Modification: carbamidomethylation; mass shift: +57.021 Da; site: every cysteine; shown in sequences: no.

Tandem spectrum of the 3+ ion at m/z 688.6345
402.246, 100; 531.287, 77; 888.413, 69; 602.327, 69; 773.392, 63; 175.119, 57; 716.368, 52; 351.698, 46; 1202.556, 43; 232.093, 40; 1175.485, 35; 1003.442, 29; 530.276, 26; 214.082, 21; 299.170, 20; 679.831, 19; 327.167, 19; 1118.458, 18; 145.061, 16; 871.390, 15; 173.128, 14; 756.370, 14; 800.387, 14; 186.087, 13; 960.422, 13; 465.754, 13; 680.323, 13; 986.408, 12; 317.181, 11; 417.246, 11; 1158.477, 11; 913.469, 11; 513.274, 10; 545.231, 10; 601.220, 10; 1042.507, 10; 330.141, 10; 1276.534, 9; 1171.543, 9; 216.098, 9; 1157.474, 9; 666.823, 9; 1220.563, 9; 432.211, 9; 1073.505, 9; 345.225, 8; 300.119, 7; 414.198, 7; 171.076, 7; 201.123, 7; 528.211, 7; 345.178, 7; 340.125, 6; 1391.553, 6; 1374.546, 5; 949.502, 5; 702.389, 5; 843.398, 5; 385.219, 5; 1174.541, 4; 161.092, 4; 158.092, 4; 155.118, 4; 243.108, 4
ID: SGSISGGQNTGDDN[Deamidated]GNAEGGLR 0.99
PTMs: deamidation on N14 | Elemental formula: C78H126N28O38 | Theoretical neutral mass: 2062.8788 Da | Matched intensity: 71% | Species: Sordaria macrospora | Neutral mass: 2062.882 Da | Stretches of unproven order: S1-G2, G6-N9, G20-L21
Matched peaks:
* 402.246 = y(4)
* 531.287 = y(5)
* 888.413 = y(9)
* 602.327 = y(6)
* 773.392 = y(8)
* 175.119 = y(1)
* 716.368 = y(7)
* 232.093 = b(3)
* 1175.485 = y(12)
* 1003.442 = y(10)
* 214.082 = b(3)-H2O
* 327.167 = b(4)-H2O
* 1118.458 = y(11)
* 145.061 = b(2)
* 871.390 = b(10)-H2O
* 173.128 = internal-SI-CO
* 756.370 = y(8)-NH3
* 186.087 = internal-GQ
* 960.422 = y(20)++
* 986.408 = y(10)-NH3
* 317.181 = a(4)
* 1158.477 = b(13)-H2O
* 513.274 = y(5)-H2O
* 330.141 = internal-SGGQ
* 1276.534 = y(13)
* 216.098 = internal-NT
* 1157.474 = y(12)-H2O
* 432.211 = b(5)
* 345.225 = y(3)
* 414.198 = b(5)-H2O
* 201.123 = internal-SI
* 345.178 = b(4)
* 385.219 = y(4)-NH3
* 158.092 = y(1)-NH3
* 243.108 = internal-QN

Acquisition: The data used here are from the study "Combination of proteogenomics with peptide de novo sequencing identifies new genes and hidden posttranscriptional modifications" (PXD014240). Biological source: Sordaria macrospora. Experimental condition: strain: R19027 (wild type); genotype: wild type; genome: PRJNA391581; material: mycelium; time: 7 days; medium: BMM liquid medium; method: trypsin digestion, pH 8. The proteins were cleaved with trypsin.